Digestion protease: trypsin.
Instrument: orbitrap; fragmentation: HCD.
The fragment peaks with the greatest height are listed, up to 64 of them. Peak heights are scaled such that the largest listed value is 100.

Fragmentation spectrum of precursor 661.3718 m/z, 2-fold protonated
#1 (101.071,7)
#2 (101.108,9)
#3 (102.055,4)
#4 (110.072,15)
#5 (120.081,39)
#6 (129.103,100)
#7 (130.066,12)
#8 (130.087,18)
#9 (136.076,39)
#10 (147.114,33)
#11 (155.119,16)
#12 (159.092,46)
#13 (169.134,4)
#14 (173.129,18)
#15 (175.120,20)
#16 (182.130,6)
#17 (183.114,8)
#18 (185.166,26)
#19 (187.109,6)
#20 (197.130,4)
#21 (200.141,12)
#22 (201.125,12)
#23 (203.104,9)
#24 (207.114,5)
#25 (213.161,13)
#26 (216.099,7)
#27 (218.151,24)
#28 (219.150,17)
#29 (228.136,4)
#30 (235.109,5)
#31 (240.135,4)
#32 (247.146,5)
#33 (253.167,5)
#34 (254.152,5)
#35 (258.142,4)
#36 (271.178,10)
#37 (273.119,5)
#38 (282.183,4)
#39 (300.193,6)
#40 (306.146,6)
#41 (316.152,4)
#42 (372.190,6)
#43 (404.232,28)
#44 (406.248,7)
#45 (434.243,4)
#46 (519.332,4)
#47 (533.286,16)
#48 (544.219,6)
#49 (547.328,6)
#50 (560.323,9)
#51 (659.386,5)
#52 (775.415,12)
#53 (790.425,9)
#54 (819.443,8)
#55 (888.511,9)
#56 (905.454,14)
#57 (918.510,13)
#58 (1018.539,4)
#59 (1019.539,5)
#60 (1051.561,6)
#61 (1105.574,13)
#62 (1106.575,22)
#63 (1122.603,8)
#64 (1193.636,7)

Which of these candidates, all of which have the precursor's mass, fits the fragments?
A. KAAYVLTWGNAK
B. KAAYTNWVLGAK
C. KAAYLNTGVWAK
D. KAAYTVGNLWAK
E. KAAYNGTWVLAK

Answer: C, KAAYLNTGVWAK. Per candidate, the matched b and y ions number 9 for A, 9 for B, 14 for C, 11 for D and 9 for E.

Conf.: 0.99
Labelled peaks: 129.103 (y1-H2O) | 159.092 (imm. W) | 136.076 (imm. Y) | 147.114 (y1) | 404.232 (y3) | 218.151 (y2) | 130.087 (y1-NH3) | 1105.574 (y10-NH3) | 918.510 (b9) | 775.415 (y7) | 200.141 (b2) | 201.125 (y2-NH3) | 271.178 (b3) | 101.108 (a1) | 560.323 (y5) | 819.443 (b8) | 1122.603 (y10) | 183.114 (b2-NH3) | 1193.636 (y11) | 406.248 (a4) | 216.099 (int. NT) | 306.146 (int. AAY) | 372.190 (int. NTGV) | 182.130 (b2-H2O) | 1051.561 (y9) | 547.328 (b5) | 207.114 (int. AY-CO) | 273.119 (int. NTG) | 254.152 (b3-NH3) | 235.109 (int. AY) | 253.167 (b3-H2O) | 228.136 (int. LN) | 434.243 (b4) | 519.332 (a5)